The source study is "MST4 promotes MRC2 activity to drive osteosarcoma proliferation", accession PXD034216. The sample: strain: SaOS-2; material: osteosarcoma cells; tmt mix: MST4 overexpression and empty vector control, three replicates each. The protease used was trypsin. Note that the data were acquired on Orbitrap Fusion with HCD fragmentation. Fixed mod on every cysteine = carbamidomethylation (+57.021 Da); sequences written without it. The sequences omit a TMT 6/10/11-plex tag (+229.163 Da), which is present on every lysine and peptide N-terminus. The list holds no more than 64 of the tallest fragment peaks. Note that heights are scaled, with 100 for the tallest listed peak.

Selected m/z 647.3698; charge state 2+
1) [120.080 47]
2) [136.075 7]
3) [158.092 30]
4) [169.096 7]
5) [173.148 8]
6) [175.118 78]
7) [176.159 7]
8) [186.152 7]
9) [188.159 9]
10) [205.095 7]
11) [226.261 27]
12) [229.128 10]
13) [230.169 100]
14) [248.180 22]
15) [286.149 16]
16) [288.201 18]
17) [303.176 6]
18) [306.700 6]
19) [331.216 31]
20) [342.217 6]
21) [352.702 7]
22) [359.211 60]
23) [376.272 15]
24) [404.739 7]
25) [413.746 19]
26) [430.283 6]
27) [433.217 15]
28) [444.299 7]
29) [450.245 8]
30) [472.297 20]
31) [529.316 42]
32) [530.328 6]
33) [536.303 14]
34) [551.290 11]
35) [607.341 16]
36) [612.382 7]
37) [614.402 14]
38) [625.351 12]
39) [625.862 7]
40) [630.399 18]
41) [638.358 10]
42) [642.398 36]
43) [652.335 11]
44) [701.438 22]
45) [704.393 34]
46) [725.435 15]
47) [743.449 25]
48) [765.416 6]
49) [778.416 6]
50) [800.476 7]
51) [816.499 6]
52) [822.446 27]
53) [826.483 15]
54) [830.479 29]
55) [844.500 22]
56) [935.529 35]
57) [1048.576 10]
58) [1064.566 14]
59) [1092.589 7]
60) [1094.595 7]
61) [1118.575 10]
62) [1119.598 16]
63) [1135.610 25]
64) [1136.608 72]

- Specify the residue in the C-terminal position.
  Arginine (R).

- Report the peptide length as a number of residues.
  It contains 10 residues.

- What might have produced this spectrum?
    ELGITTFGAR (secure)

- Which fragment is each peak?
  cleaved tag 230.169; y1 175.118; b1 359.211; imm. F 120.080; b3 529.316; b4 642.398; y9 935.529; a1 331.216; y1-NH3 158.092; y8 822.446; b5 743.449; b6 844.500; b2 472.297; y3-NH3 286.149; b6-H2O 826.483; y4-NH3 433.217; b5-H2O 725.435; a4 614.402; y5 551.290; y6 652.335; b8 1048.576; y2-NH3 229.128; precursor-H2O^2 638.358; y4 450.245; a2 444.299; internal-FG 205.095; y3 303.176; y7 765.416; a6 816.499

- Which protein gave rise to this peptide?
  Protein bicaudal C homolog 1 (BICC1, Q9H694), residues 914 to 923.

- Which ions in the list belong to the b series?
  b1, b2, b3, b4, b5, b6 and b8.

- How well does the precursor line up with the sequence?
  m/z (calc) = 647.3718; error = -3.2 ppm.

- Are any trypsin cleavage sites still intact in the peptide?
  No missed sites.